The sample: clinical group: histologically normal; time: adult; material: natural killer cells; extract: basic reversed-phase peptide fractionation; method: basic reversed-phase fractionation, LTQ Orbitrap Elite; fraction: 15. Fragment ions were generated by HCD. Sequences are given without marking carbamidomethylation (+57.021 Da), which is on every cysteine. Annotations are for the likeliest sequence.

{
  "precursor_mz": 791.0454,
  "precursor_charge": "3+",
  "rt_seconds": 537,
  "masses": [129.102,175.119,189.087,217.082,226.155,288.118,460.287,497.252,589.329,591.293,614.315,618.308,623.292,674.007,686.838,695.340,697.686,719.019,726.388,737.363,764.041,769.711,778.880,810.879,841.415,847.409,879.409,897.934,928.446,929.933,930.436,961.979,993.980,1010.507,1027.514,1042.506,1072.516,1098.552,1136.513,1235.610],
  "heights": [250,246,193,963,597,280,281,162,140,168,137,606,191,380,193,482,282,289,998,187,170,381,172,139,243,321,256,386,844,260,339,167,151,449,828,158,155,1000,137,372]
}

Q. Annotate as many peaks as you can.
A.
* 175.119 = y1
* 189.087 = a2
* 217.082 = b2
* 226.155 = int(PK)
* 288.118 = b3
* 460.287 = y4
* 589.329 = y5
* 614.315 = b6
* 618.308 = y11^2
* 686.838 = y12^2
* 695.340 = y18^3
* 719.019 = y19^3
* 726.388 = y6
* 737.363 = y13^2
* 769.711 = precursor-CH4SO^3
* 778.880 = y14-CH4SO^2
* 810.879 = y14^2
* 841.415 = y7
* 847.409 = y15-CH4SO^2
* 879.409 = y15^2
* 897.934 = y16-CH4SO^2
* 928.446 = y8
* 929.933 = y16^2
* 930.436 = y16^2 13C
* 961.979 = y17-CH4SO^2
* 993.980 = y17^2
* 1010.507 = y18-CH4SO^2
* 1027.514 = y9
* 1042.506 = y18^2
* 1072.516 = b10-CH4SO
* 1098.552 = y10
* 1136.513 = b10
* 1235.610 = y11

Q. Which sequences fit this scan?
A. TDAPKTHM(ox)THHAVSDHEATLR (very high, 99%)